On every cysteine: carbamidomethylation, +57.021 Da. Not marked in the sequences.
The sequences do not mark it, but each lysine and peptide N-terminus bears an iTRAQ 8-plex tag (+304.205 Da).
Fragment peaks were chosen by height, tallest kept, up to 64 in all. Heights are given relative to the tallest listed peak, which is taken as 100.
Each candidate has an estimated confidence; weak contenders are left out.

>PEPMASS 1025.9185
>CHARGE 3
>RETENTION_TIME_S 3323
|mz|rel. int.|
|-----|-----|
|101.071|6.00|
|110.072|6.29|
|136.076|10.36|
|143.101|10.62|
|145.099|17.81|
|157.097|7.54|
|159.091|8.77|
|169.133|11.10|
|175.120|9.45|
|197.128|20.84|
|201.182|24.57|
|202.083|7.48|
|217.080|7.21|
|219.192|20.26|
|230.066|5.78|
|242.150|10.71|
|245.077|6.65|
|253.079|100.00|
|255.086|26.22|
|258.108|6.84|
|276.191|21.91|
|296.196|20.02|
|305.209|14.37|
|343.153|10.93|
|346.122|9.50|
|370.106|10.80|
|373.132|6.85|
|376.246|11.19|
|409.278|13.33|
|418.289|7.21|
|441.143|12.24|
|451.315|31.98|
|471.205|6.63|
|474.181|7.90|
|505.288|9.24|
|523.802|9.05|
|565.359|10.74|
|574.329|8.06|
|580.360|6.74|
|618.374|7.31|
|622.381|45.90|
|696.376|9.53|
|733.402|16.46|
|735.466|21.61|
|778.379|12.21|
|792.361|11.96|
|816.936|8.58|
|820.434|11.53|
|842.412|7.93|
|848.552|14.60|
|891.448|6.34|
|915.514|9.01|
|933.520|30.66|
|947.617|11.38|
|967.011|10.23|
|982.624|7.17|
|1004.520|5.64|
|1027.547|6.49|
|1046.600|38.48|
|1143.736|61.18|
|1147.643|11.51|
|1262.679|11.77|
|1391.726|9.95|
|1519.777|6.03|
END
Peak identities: 101.071 -> immonium Q | 296.196 -> int. VPV | 305.209 -> cleaved tag | 346.122 -> int. TDE | 373.132 -> int. DEQ | 376.246 -> b1 | 409.278 -> int. PVVI | 451.315 -> y1 | 474.181 -> int. TDEQ | 505.288 -> b2 | 565.359 -> y2 | 618.374 -> b3 | 622.381 -> y3 | 733.402 -> b4 | 735.466 -> y4 | 820.434 -> b5 | 848.552 -> y5 | 915.514 -> b6-H2O | 933.520 -> b6 | 947.617 -> y6 | 1046.600 -> b7 | 1143.736 -> y8 | 1147.643 -> b8 | 1262.679 -> b9 | 1391.726 -> b10 | 1519.777 -> b11
Top hit: AELDSLLTDEQLSNVPVVILGNK [0.99]
Modified residues: only the fixed ones
Calculated monoisotopic mass: 3074.7325 Da
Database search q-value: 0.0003
Residues the ladder does not order: L12-V15, P16-V17

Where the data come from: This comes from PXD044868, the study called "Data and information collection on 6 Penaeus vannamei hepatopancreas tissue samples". The biological source of the sample is Penaeus vannamei. Recorded for this sample: material: hepatopancreas; treatment: white spot syndrome virus infection; time: 12 h post infection. Proteins were proteolysed with trypsin. Instrument: Q Exactive HF.